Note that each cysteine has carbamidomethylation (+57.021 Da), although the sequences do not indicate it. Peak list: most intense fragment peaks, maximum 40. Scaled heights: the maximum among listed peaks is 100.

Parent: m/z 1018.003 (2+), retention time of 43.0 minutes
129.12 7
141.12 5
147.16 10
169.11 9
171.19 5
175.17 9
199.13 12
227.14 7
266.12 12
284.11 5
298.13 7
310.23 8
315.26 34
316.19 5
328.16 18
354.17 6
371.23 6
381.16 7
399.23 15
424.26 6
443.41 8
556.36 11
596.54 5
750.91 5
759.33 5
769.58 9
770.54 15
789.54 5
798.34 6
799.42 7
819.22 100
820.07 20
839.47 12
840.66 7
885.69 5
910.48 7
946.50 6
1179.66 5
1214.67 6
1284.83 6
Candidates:
1) TPEAPPASASSEAPADLGAPAK (99%)
Calculated mass: 2033.9906 Da
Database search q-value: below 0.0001
Measured neutral mass: 2033.991 Da
Order not fixed by the main ion series: T1-P2, P6-E12, P14-D16, G18-A19, P20-A21
Peak annotations: 129.12 = y(1)-H2O | 147.16 = y(1) | 171.19 = a(2) | 199.13 = b(2) | 298.13 = y(3)-NH3 | 310.23 = b(3)-H2O | 315.26 = y(3) | 328.16 = b(3) | 371.23 = a(4) | 381.16 = b(4)-H2O | 399.23 = b(4) | 443.41 = y(5) | 556.36 = y(6) | 770.54 = y(17)++ | 819.22 = y(18)++ | 839.47 = y(9) | 840.66 = y(9) M+1 | 910.48 = y(10)

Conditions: The sample was sourced from Mycolicibacterium smegmatis. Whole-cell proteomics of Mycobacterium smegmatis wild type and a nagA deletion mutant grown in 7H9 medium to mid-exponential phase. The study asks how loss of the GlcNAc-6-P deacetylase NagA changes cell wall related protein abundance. The sample: material: whole cells; medium: Middlebrook 7H9; time: mid-exponential phase (OD600 0.8); genotype: wild type. The digestion used trypsin. Acquisition instrument: Orbitrap Fusion. Low-resolution MS/MS; allow 0.5 m/z on fragment masses.